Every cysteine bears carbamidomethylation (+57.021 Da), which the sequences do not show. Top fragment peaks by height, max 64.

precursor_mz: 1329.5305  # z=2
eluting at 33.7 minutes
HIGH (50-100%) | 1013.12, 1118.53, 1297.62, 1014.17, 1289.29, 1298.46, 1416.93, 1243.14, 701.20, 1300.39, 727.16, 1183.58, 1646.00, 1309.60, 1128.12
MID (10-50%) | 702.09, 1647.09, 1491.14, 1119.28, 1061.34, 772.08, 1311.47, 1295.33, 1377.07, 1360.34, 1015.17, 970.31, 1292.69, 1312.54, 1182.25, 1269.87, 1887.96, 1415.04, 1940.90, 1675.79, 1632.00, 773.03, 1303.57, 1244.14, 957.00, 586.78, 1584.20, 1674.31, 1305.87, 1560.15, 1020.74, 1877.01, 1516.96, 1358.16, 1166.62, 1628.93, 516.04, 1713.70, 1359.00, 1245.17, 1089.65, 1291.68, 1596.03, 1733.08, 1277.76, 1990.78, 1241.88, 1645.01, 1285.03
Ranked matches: {"MYQGGAGGDM(+15.99)GGAMDDDGPSAGGASGAGPK": "60%", "MYQGGAGGDMGGAM(+15.99)DDDGPSAGGASGAGPK": "25%", "M(+15.99)YQGGAGGDMGGAMDDDGPSAGGASGAGPK": "5%"}
Observed mass: 2657.046 Da
Matched peaks, assuming the first:
516.04,y_6
701.20,y_9
772.08,y_10
1013.12,y_13
1128.12,y_14
1243.14,y_15
1358.16,y_16
1674.31,y_20
1061.34,y_25(2+)
1089.65,y_26(2+)
1118.53,y_27(2+)
1182.25,y_28(2+)
1300.39,b_14
1415.04,b_15
773.03,y_10 iso1
1244.14,y_15 iso1
1359.00,y_16 iso1

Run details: Digestion protease: trypsin. The fragmentation method was CID. Fragment tolerance: 0.5 m/z.